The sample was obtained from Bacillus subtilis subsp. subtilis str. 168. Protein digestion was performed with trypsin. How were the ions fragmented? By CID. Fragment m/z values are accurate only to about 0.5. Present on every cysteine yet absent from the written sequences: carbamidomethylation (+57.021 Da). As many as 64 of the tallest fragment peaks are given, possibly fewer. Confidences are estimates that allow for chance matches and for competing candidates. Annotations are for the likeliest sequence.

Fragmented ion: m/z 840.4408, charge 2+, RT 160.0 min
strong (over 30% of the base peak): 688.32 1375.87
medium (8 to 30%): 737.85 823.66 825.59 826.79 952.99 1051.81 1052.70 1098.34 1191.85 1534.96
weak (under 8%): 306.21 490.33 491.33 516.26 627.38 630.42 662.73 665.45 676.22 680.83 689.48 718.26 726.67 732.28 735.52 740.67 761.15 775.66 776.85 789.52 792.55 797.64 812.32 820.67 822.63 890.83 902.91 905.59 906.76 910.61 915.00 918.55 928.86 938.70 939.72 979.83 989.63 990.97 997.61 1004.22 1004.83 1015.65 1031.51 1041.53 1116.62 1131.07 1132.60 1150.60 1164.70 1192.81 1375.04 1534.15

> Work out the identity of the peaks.
- 490.33: y4
- 775.66: y6 +VW
- 1051.81: y8 +FE
- 1164.70: y9 +L
- 1375.04: y11 +PL
- 688.32: y11 2+
- 737.85: y12 2+ +V
- 306.21: b2 +[Carbamyl]-YV
- 905.59: b7
- 1004.83: b8 +V
- 1534.15: b12

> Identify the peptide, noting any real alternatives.
[Carbamyl]-YVPLLFEVWDDIK
Assignment confidence: highly likely

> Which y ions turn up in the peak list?
y4, y6, y8, y9, y11 and y12.